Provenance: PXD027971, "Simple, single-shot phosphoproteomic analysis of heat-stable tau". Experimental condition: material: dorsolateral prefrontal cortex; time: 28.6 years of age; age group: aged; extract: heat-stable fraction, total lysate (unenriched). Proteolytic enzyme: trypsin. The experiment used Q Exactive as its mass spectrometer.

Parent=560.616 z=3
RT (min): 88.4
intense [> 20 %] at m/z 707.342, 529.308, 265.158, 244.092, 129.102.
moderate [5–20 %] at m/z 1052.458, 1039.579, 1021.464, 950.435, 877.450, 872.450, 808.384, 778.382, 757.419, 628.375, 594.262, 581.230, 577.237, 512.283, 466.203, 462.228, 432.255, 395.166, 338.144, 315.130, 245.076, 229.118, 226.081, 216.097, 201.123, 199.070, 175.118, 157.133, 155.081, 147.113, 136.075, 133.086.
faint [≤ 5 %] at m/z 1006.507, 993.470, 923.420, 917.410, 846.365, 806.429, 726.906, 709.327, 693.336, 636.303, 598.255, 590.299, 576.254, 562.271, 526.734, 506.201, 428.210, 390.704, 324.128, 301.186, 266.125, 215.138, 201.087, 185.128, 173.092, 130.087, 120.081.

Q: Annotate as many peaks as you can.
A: y1+ +R = 175.118, y4+ +GLS = 432.255, y5+ +P = 529.308, y5++ = 265.158, y6+ +V = 628.375, y7+ +E = 757.419, y8+ +D = 872.450, b2+ +AE = 201.087, b3+ +H = 338.144, b4+ +Q = 466.203, b5+ +D = 581.230, b6+ +K = 709.327, b8+ +VD = 923.420, b9+ +E = 1052.458, b9++ = 526.734, y5-NH3+ = 512.283, y8-NH3++ = 428.210, a2+ = 173.092, int PG = 155.081, int LS = 201.123, int QD-CO = 216.097, int EV = 229.118, int QD = 244.092, int DE = 245.076, int HQ = 266.125, int EHQ = 395.166

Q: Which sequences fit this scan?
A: AEHQDKVDEVPGLSR
Conf.: 0.99
Also possible: none found

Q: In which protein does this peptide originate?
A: Brain enriched myelin associated protein 1 (BCAS1, A0A5F8A9E1, Macaca mulatta), residues 218 to 232 (not unique: other genes encoding it, 1).